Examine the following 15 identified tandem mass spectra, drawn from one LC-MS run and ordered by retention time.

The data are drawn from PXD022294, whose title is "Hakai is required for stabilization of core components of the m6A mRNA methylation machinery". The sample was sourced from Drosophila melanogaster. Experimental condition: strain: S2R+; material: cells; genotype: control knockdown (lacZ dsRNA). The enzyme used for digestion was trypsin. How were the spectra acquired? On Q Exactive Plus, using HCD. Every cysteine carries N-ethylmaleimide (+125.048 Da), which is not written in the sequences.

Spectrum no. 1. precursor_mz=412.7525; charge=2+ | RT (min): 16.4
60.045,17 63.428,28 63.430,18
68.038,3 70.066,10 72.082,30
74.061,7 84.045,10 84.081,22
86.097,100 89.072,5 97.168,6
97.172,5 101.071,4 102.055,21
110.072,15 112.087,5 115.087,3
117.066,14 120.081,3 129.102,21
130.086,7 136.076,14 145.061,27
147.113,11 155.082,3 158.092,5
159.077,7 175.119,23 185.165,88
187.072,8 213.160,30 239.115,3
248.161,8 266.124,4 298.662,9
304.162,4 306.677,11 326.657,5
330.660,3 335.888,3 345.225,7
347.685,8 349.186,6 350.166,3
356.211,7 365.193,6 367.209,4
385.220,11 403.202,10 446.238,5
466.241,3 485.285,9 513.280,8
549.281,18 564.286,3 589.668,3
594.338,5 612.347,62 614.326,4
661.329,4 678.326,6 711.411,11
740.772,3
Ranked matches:
  LVVQHTK, probability 0.99
PTMs: none | Calculated mass: 823.4916 Da | Backbone bonds with an ion: 6 of 6 | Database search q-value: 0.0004 | Protein match: histone acetyltransferase (nej, M9MS40) | Location: 2433-2439 | Measured neutral mass: 823.490 Da
Ion assignments: 147.113 y1 +K; 248.161 y2 +T; 385.220 y3 +H; 513.280 y4 +Q; 612.347 y5 +V; 306.677 y5 2+; 711.411 y6 +V; 356.211 y6 2+; 213.160 b2 +LV; 129.102 y1-H2O; 130.086 y1-NH3; 367.209 y3-H2O; 594.338 y5-H2O; 185.165 a2; 239.115 HT internal; 266.124 QH internal; 365.193 VQH internal; 466.241 VQHT internal; 72.082 imm(V); 74.061 imm(T); 84.045 imm(Q-NH3); 84.081 imm(K-NH3); 86.097 imm(L/I); 101.071 imm(Q); 110.072 imm(H)

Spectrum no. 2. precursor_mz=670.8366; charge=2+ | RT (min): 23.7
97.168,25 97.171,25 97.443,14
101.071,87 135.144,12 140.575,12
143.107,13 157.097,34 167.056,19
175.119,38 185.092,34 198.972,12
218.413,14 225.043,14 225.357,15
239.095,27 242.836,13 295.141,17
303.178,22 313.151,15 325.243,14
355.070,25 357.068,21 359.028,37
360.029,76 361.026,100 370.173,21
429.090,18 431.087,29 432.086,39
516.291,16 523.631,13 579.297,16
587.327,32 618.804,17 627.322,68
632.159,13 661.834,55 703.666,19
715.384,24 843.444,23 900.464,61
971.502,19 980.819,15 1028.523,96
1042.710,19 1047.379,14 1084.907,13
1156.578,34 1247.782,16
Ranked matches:
  SPQGAGQQANVQR, probability 0.99
PTMs: none | Calculated mass: 1339.6593 Da | Backbone bonds with an ion: 11 of 12 | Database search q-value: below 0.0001 | Protein match: Sponge, isoform E (spg, Q9VAS8) | Location: 1553-1565 | Measured neutral mass: 1339.659 Da
Ion assignments: 175.119 y1 +R; 303.178 y2 +Q; 516.291 y4 +NV; 587.327 y5 +A; 715.384 y6 +Q; 843.444 y7 +Q; 900.464 y8 +G; 971.502 y9 +A; 1028.523 y10 +G; 1156.578 y11 +Q; 627.322 y12 2+ +P; 185.092 b2 +SP; 313.151 b3 +Q; 370.173 b4 +G; 618.804 y12-NH3 2+; 295.141 b3-H2O; 157.097 a2; 661.834 prec-H2O 2+; 101.071 imm(Q)

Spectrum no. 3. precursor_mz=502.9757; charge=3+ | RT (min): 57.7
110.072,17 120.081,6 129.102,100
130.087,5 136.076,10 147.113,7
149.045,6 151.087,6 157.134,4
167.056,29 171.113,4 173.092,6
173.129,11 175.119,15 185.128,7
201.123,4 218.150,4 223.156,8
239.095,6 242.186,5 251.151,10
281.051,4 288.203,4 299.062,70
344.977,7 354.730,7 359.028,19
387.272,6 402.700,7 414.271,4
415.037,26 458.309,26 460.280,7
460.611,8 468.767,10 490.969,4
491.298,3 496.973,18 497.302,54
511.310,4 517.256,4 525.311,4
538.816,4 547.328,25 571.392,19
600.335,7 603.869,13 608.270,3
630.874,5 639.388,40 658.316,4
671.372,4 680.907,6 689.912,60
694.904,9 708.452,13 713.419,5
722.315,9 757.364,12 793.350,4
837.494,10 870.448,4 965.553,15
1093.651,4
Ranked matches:
  KTAIKQEHLAVLR, probability 0.99
PTMs: none | Calculated mass: 1505.9042 Da | Backbone bonds with an ion: 12 of 12 | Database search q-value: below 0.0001 | Measured neutral mass: 1505.905 Da
Ion assignments: 175.119 y1 +R; 288.203 y2 +L; 387.272 y3 +V; 458.309 y4 +A; 571.392 y5 +L; 708.452 y6 +H; 354.730 y6 2+; 837.494 y7 +E; 965.553 y8 +Q; 1093.651 y9 +K; 547.328 y9 2+; 603.869 y10 2+ +I; 639.388 y11 2+ +A; 689.912 y12 2+ +T; 460.280 y12 3+; 414.271 b4; 468.767 b8 2+; 525.311 b9 2+ +L; 538.816 y9-NH3 2+; 630.874 y11-NH3 2+; 680.907 y12-H2O 2+; 496.973 prec-H2O 3+; 497.302 prec-NH3 3+; 157.134 AI-CO internal; 171.113 AV internal; 173.092 TA internal; 185.128 AI internal; 223.156 HL-CO internal; 242.186 IK internal; 251.151 HL internal; 110.072 imm(H); 460.611 y12 3+ 13C
Likely interfering peptide: AKEIASLANEM[Oxidation]NAK [z=3] - 147.113 y1; 218.150 y2; 600.335 b6; 608.270 y5; 713.419 b7; 722.315 y6; 793.350 y7

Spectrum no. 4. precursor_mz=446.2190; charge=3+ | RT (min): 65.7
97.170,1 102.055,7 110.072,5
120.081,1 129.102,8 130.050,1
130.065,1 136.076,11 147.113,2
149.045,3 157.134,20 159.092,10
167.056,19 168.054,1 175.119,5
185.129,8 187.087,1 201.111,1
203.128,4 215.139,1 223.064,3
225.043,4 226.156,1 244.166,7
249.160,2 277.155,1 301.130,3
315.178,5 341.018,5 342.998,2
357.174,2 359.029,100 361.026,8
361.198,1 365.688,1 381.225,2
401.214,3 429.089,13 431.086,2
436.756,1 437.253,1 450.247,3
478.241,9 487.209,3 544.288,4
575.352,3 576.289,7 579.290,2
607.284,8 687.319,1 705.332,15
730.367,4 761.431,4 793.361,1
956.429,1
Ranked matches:
  RASYEWYHPK, probability 0.99
PTMs: none | Calculated mass: 1335.6360 Da | Backbone bonds with an ion: 7 of 9 | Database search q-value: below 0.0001 | Measured neutral mass: 1335.635 Da
Ion assignments: 147.113 y1 +K; 244.166 y2 +P; 381.225 y3 +H; 544.288 y4 +Y; 730.367 y5 +W; 365.688 y5 2+; 315.178 b3 +RAS; 478.241 b4 +Y; 607.284 b5 +E; 793.361 b6 +W; 956.429 b7 +Y; 129.102 y1-H2O; 226.156 y2-H2O; 357.174 y5-NH3 2+; 450.247 a4; 579.290 a5; 487.209 WYH internal; 102.055 imm(E); 110.072 imm(H); 136.076 imm(Y); 159.092 imm(W)

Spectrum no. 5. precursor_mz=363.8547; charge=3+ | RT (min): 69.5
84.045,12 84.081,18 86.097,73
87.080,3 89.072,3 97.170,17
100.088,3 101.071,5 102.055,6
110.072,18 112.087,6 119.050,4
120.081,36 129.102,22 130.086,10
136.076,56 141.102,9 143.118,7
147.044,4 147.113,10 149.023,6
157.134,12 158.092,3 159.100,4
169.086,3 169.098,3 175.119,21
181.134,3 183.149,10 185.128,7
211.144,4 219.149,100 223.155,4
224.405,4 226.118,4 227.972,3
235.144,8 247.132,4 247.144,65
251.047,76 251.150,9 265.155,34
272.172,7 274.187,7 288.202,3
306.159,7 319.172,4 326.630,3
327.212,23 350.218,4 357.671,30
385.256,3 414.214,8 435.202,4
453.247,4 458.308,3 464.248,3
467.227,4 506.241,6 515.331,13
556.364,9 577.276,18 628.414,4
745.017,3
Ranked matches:
  YVLHAAEMR, probability 0.99
PTMs: none | Calculated mass: 1088.5437 Da | Backbone bonds with an ion: 7 of 8 | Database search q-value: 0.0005 | Measured neutral mass: 1088.542 Da
Ion assignments: 175.119 y1 +R; 306.159 y2 +M; 435.202 y3 +E; 506.241 y4 +A; 577.276 y5 +A; 357.671 y6 2+ +H; 414.214 y7 2+ +L; 158.092 y1-NH3; 235.144 a2; 350.218 VLH internal; 84.045 imm(E-H2O); 86.097 imm(L/I); 102.055 imm(E); 110.072 imm(H); 112.087 imm(R-NH3); 136.076 imm(Y)

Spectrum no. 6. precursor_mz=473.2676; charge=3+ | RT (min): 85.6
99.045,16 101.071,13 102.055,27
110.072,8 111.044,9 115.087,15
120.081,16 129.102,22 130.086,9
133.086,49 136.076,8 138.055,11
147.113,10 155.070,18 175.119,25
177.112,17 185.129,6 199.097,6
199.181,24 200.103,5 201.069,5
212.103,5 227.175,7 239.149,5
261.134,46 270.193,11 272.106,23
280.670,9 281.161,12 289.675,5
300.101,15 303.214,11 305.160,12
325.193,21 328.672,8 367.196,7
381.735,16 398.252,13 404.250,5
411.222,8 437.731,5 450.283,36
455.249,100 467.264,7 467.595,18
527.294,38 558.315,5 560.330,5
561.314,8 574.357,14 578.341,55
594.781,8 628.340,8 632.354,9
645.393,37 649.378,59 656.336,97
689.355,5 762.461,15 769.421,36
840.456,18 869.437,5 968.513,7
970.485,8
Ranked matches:
  RLQEELAQFKR, probability 0.99
PTMs: none | Calculated mass: 1416.7837 Da | Backbone bonds with an ion: 9 of 10 | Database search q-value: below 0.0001 | Protein match: E3 ubiquitin-protein ligase Bre1 (Bre1, Q9VRP9) | Location: 949-959 | Measured neutral mass: 1416.781 Da
Ion assignments: 175.119 y1 +R; 303.214 y2 +K; 450.283 y3 +F; 578.341 y4 +Q; 289.675 y4 2+; 649.378 y5 +A; 325.193 y5 2+; 762.461 y6 +L; 381.735 y6 2+; 270.193 b2 +RL; 398.252 b3 +Q; 527.294 b4 +E; 656.336 b5 +E; 328.672 b5 2+; 769.421 b6 +L; 840.456 b7 +A; 968.513 b8 +Q; 560.330 y4-H2O; 561.314 y4-NH3; 281.161 y4-NH3 2+; 632.354 y5-NH3; 628.340 a5; 467.264 prec-H2O 3+; 467.595 prec-NH3 3+; 185.129 LA internal; 200.103 AQ internal; 101.071 imm(Q); 102.055 imm(E); 120.081 imm(F)

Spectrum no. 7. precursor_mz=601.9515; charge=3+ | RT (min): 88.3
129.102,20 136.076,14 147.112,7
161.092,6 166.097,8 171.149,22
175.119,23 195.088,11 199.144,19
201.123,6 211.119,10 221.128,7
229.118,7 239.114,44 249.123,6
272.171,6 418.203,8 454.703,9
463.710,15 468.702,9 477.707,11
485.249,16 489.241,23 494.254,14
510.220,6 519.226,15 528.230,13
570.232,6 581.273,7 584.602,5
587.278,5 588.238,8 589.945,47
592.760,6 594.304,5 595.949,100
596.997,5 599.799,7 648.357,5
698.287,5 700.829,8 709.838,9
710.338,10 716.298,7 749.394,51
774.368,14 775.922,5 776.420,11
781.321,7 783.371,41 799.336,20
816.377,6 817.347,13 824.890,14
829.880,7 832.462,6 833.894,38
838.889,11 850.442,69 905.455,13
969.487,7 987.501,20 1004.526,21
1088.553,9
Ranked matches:
  HTFSDQTHTFLANER, probability 0.99
PTMs: none | Calculated mass: 1802.8336 Da | Backbone bonds with an ion: 11 of 14 | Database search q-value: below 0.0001 | Protein match: Muscle-specific protein 300 kDa, isoform G (Msp300, M9MRJ4) | Location: 3580-3594 | Measured neutral mass: 1802.833 Da
Ion assignments: 175.119 y1 +R; 418.203 y3 +NE; 489.241 y4 +A; 749.394 y6 +FL; 850.442 y7 +T; 987.501 y8 +H; 494.254 y8 2+; 1088.553 y9 +T; 709.838 y12 2+ +SDQ; 783.371 y13 2+ +F; 833.894 y14 2+ +T; 239.114 b2 +HT; 588.238 b5 +FSD; 716.298 b6 +Q; 817.347 b7 +T; 477.707 b8 2+ +H; 528.230 b9 2+ +T; 969.487 y8-H2O; 485.249 y8-H2O 2+; 599.799 y10-H2O 2+; 700.829 y12-H2O 2+; 774.368 y13-H2O 2+; 824.890 y14-H2O 2+; 570.232 b5-H2O; 698.287 b6-H2O; 799.336 b7-H2O; 468.702 b8-H2O 2+; 519.226 b9-H2O 2+; 592.760 b10-H2O 2+; 211.119 a2; 595.949 prec-H2O 3+; 221.128 TF-CO internal; 249.123 TF internal; 710.338 y12 2+ 13C

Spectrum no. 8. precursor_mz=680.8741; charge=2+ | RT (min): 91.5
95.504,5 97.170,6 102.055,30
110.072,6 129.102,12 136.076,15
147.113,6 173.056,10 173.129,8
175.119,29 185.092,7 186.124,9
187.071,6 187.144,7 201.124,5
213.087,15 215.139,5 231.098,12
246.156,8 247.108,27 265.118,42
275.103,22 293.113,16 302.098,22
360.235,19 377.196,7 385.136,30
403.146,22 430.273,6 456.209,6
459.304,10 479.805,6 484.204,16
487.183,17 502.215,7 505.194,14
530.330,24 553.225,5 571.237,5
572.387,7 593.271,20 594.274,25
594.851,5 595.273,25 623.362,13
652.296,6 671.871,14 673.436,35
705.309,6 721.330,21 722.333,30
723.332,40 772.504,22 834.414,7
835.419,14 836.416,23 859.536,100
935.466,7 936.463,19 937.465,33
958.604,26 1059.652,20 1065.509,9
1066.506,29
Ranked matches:
  DGETVSVTLVGKR, probability 0.99
PTMs: none | Calculated mass: 1359.7358 Da | Backbone bonds with an ion: 11 of 12 | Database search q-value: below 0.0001 | Measured neutral mass: 1359.734 Da
Ion assignments: 175.119 y1 +R; 360.235 y3 +GK; 459.304 y4 +V; 572.387 y5 +L; 673.436 y6 +T; 772.504 y7 +V; 859.536 y8 +S; 430.273 y8 2+; 958.604 y9 +V; 479.805 y9 2+; 1059.652 y10 +T; 530.330 y10 2+; 594.851 y11 2+ +E; 623.362 y12 2+ +G; 173.056 b2 +DG; 302.098 b3 +E; 403.146 b4 +T; 502.215 b5 +V; 385.136 b4-H2O; 484.204 b5-H2O; 571.237 b6-H2O; 671.871 prec-H2O 2+; 173.129 TV-CO internal; 186.124 GK internal; 187.071 GE internal; 187.144 TL-CO internal; 201.124 TV internal; 213.087 ET-H2O internal; 215.139 TL internal; 231.098 ET internal; 102.055 imm(E)

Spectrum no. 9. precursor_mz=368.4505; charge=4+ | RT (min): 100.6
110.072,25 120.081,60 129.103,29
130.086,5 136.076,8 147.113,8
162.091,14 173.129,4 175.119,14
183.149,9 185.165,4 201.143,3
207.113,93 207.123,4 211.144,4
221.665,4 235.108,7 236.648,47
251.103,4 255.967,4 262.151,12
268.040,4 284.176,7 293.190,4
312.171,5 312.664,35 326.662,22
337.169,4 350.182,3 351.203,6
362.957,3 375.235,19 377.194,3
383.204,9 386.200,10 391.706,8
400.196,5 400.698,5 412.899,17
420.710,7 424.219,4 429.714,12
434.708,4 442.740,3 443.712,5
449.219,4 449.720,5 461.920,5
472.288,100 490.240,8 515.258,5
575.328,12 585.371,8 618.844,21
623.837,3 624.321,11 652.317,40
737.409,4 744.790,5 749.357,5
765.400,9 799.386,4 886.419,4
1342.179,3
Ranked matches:
  SFSGDRVHLPLSR, probability 0.99
PTMs: none | Calculated mass: 1469.7739 Da | Backbone bonds with an ion: 9 of 12 | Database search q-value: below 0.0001 | Protein match: Probable ubiquitin carboxyl-terminal hydrolase FAF (faf, P55824) | Location: 961-973 | Measured neutral mass: 1469.773 Da
Ion assignments: 175.119 y1 +R; 262.151 y2 +S; 375.235 y3 +L; 472.288 y4 +P; 236.648 y4 2+; 585.371 y5 +L; 293.190 y5 2+; 575.328 y10 2+; 618.844 y11 2+ +S; 412.899 y11 3+; 461.920 y12 3+ +F; 235.108 b2 +SF; 749.357 b7; 886.419 b8 +H; 443.712 b8 2+; 434.708 b8-H2O 2+; 207.113 a2; 183.149 LP-CO internal; 211.144 LP internal; 110.072 imm(H); 120.081 imm(F)

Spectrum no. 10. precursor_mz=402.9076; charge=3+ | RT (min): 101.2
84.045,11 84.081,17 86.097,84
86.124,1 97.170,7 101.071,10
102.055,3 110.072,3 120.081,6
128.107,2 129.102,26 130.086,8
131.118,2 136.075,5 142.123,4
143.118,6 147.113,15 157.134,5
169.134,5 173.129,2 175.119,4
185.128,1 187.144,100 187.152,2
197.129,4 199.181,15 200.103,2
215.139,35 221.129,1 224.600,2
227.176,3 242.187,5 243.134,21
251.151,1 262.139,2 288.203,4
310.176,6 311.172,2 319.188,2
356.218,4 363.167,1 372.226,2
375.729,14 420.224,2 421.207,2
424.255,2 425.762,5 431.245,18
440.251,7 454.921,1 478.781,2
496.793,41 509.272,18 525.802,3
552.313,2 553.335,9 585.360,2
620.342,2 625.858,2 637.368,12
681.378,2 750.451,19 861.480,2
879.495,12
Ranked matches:
  TLLELKAQYK, probability 0.99
PTMs: none | Calculated mass: 1205.7020 Da | Backbone bonds with an ion: 8 of 9 | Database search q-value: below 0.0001 | Measured neutral mass: 1205.701 Da
Ion assignments: 147.113 y1 +K; 310.176 y2 +Y; 509.272 y4 +AQ; 637.368 y5 +K; 319.188 y5 2+; 750.451 y6 +L; 375.729 y6 2+; 879.495 y7 +E; 440.251 y7 2+; 496.793 y8 2+ +L; 553.335 y9 2+ +L; 215.139 b2 +TL; 129.102 y1-H2O; 130.086 y1-NH3; 420.224 y3-H2O; 421.207 y3-NH3; 620.342 y5-NH3; 861.480 y7-H2O; 431.245 y7-H2O 2+; 197.129 b2-H2O; 187.144 a2; 199.181 LL-CO internal; 200.103 AQ internal; 227.176 LL internal; 242.187 LK internal; 243.134 LE internal; 356.218 LLE internal; 363.167 AQY internal; 84.045 imm(E-H2O); 84.081 imm(K-NH3); 86.097 imm(L/I); 101.071 imm(Q); 102.055 imm(E); 136.075 imm(Y)

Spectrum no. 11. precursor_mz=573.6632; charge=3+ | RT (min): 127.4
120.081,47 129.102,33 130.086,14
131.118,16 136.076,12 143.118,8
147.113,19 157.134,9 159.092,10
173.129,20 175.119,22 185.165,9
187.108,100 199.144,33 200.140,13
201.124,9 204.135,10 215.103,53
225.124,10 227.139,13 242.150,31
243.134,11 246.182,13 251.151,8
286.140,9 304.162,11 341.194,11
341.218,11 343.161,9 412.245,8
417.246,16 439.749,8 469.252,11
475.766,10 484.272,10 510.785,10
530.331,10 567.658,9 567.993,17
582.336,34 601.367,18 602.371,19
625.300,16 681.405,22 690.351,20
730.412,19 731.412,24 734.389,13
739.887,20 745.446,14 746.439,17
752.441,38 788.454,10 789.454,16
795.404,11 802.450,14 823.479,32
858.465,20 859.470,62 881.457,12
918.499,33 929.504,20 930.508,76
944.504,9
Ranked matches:
  QKHLEFLAAVLQHGK, probability 0.99
PTMs: none | Calculated mass: 1717.9628 Da | Backbone bonds with an ion: 8 of 14 | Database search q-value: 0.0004 | Protein match: ATP-dependent helicase brm (brm, P25439) | Location: 511-525 | Measured neutral mass: 1717.968 Da
Ion assignments: 147.113 y1 +K; 204.135 y2 +G; 341.194 y3 +H; 469.252 y4 +Q; 582.336 y5 +L; 681.405 y6 +V; 752.441 y7 +A; 823.479 y8 +A; 412.245 y8 2+; 484.272 b8 2+; 129.102 y1-H2O; 130.086 y1-NH3; 187.108 y2-NH3; 120.081 b2-H2O 2+; 439.749 b7-H2O 2+; 510.785 b9-H2O 2+; 567.658 prec-H2O 3+; 242.150 AAV internal; 341.218 VLQ internal; 567.993 prec-H2O 3+ 13C
Likely interfering peptide: DVAGAEALLER [z=2] - 175.119 y1; 215.103 b2; 286.140 b3; 304.162 y2; 343.161 b4; 417.246 y3; 530.331 y4; 601.367 y5; 730.412 y6; 858.465 y8; 929.504 y9

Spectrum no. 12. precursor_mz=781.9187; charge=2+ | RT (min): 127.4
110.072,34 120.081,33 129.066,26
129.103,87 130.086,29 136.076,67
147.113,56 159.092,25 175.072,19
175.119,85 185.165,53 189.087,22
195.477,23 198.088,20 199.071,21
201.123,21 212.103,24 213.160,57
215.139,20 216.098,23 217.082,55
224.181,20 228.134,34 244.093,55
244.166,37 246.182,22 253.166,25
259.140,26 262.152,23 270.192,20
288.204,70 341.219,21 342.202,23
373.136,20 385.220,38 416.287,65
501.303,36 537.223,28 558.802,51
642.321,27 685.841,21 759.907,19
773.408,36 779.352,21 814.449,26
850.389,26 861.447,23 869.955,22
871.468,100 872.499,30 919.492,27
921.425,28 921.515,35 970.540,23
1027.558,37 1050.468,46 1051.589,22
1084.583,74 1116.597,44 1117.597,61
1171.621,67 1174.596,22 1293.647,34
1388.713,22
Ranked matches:
  LRDQESAFNLLTR, probability 0.90
PTMs: none | Calculated mass: 1561.8213 Da | Backbone bonds with an ion: 5 of 12 | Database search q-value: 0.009 | Protein match: Not1, isoform H (Not1, A0A0B4LEZ3) | Location: 1769-1781 | Measured neutral mass: 1561.823 Da
Ion assignments: 175.119 y1 +R; 921.515 y8; 1293.647 y11 +DQE; 270.192 b2 +LR; 385.220 b3 +D; 642.321 b5 +QE; 1174.596 b10; 1388.713 b12 +LT; 259.140 y2-NH3; 253.166 b2-NH3; 773.408 prec-NH3 2+; 120.081 imm(F)

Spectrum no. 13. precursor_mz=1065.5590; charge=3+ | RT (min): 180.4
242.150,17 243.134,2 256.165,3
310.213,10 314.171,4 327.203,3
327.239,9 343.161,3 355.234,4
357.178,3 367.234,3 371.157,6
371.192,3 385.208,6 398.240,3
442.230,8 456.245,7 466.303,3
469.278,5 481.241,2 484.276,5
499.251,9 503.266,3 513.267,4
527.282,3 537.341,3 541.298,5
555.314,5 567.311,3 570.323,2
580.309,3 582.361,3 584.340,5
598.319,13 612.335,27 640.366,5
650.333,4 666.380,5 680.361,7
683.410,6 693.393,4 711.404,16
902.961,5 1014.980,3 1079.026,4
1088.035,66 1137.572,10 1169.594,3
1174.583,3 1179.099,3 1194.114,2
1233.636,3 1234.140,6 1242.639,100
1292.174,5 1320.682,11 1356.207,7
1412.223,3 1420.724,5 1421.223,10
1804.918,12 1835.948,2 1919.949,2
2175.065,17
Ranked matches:
  VAAIEAGVPIVPGTDGPVTTKEEALEFCKK, probability 0.90
PTMs: only the fixed ones | Calculated mass: 3193.6581 Da | Backbone bonds with an ion: 13 of 29 | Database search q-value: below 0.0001 | Protein match: Pyruvate carboxylase (Pcb, Q0E9E2) | Location: 159-188 | Measured neutral mass: 3193.655 Da
Ion assignments: 503.266 y3 +CKK; 650.333 y4 +F; 1804.918 y15; 902.961 y15 2+; 1919.949 y16 +D; 2175.065 y19 +PGT; 1088.035 y19 2+; 1137.572 y20 2+ +V; 1194.114 y21 2+ +I; 1242.639 y22 2+ +P; 1292.174 y23 2+ +V; 1320.682 y24 2+ +G; 1356.207 y25 2+ +A; 1420.724 y26 2+ +E; 242.150 b3 +VAA; 355.234 b4 +I; 484.276 b5 +E; 555.314 b6 +A; 612.335 b7 +G; 711.404 b8 +V; 1079.026 y19-H2O 2+; 1233.636 y22-H2O 2+; 1412.223 y26-NH3 2+; 693.393 b8-H2O; 327.239 a4; 584.340 a7; 683.410 a8; 243.134 IE internal; 256.165 AAI internal; 310.213 VPI internal; 314.171 AIE internal; 357.178 EAGV internal; 367.234 GVPI internal; 371.157 PGTD internal; 371.192 IEAG internal; 385.208 AAIE internal; 1234.140 y22-H2O 2+ 13C; 1421.223 y26 2+ 13C

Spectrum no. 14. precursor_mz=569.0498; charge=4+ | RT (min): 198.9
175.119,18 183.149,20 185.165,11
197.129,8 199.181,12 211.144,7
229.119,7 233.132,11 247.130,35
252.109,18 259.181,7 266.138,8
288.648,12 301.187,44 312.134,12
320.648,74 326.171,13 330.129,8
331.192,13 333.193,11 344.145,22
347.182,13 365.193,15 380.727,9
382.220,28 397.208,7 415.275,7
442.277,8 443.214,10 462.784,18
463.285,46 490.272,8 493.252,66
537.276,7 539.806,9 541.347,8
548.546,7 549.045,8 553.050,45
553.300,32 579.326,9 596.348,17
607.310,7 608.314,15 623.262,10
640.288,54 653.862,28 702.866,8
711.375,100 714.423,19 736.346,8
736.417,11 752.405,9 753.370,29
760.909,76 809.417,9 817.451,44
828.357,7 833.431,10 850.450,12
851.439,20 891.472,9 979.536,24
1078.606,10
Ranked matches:
  HNLQM[Oxidation]LVDDLVKDKQFWK, probability 0.99
PTMs: oxidation on M5 | Calculated mass: 2272.1674 Da | Backbone bonds with an ion: 14 of 17 | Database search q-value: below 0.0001 | Protein match: Nucleoporin Nup188 (Nup188, A0A0B4K859) | Location: 1002-1019 | Measured neutral mass: 2272.170 Da
Ion assignments: 333.193 y2 +WK; 608.314 y4 +QF; 736.417 y5 +K; 851.439 y6 +D; 979.536 y7 +K; 490.272 y7 2+; 1078.606 y8 +V; 539.806 y8 2+; 596.348 y9 2+ +L; 653.862 y10 2+ +D; 711.375 y11 2+ +D; 760.909 y12 2+ +V; 817.451 y13 2+ +L; 252.109 b2 +HN; 365.193 b3 +L; 493.252 b4 +Q; 247.130 b4 2+; 640.288 b5 +M[Oxidation]; 320.648 b5 2+; 753.370 b6 +L; 833.431 b14 2+; 347.182 b3-H2O; 623.262 b5-NH3; 312.134 b5-NH3 2+; 736.346 b6-NH3; 702.866 b12-H2O 2+; 553.050 prec-CH4SO 4+; 229.119 DL internal; 330.129 VDD internal; 344.145 DDL internal; 443.214 LVDD internal; 553.300 prec-CH4SO 4+ 13C

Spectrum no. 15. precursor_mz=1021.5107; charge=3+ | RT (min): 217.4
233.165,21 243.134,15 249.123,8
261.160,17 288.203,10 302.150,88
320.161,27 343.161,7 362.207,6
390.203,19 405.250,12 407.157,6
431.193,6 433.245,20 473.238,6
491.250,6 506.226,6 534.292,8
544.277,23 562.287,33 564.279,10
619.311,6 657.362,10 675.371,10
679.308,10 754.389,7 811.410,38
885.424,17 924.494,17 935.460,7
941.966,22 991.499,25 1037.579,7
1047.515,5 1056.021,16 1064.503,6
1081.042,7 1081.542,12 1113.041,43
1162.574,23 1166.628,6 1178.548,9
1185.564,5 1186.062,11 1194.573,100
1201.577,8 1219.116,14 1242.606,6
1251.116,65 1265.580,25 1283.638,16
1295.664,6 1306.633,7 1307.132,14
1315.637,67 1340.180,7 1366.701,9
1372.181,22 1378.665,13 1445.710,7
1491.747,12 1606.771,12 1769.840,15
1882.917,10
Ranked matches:
  ATFLEIYNEVLYDLLSNEQKDM[Oxidation]EIR, probability 0.99
PTMs: oxidation on M22 | Calculated mass: 3061.4954 Da | Backbone bonds with an ion: 20 of 24 | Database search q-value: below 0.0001 | Protein match: Protein claret segregational (ncd, P20480) | Location: 479-503 | Measured neutral mass: 3061.510 Da
Ion assignments: 288.203 y2 +IR; 564.279 y4 +M[Oxidation]E; 679.308 y5 +D; 935.460 y7 +QK; 1064.503 y8 +E; 1178.548 y9 +N; 1265.580 y10 +S; 1378.665 y11 +L; 1491.747 y12 +L; 1606.771 y13 +D; 1769.840 y14 +Y; 885.424 y14 2+; 1882.917 y15 +L; 941.966 y15 2+; 991.499 y16 2+ +V; 1056.021 y17 2+ +E; 1113.041 y18 2+ +N; 1194.573 y19 2+ +Y; 1251.116 y20 2+ +I; 1315.637 y21 2+ +E; 1372.181 y22 2+ +L; 1445.710 y23 2+ +F; 320.161 b3 +ATF; 433.245 b4 +L; 562.287 b5 +E; 675.371 b6 +I; 1201.577 y10-CH4SO; 1047.515 y17-NH3 2+; 1081.042 y18-CH4SO 2+; 1185.564 y19-H2O 2+; 1186.062 y19-NH3 2+; 1219.116 y20-CH4SO 2+; 1242.606 y20-NH3 2+; 1283.638 y21-CH4SO 2+; 1306.633 y21-H2O 2+; 1307.132 y21-NH3 2+; 1340.180 y22-CH4SO 2+; 302.150 b3-H2O; 544.277 b5-H2O; 657.362 b6-H2O; 1162.574 b10-H2O; 405.250 a4; 534.292 a5; 233.165 FL-CO internal; 243.134 LE internal; 249.123 TF internal; 261.160 FL internal; 343.161 NEV internal; 362.207 TFL internal; 390.203 FLE internal; 407.157 YNE internal; 491.250 TFLE internal; 506.226 YNEV internal; 1081.542 y18-CH4SO 2+ 13C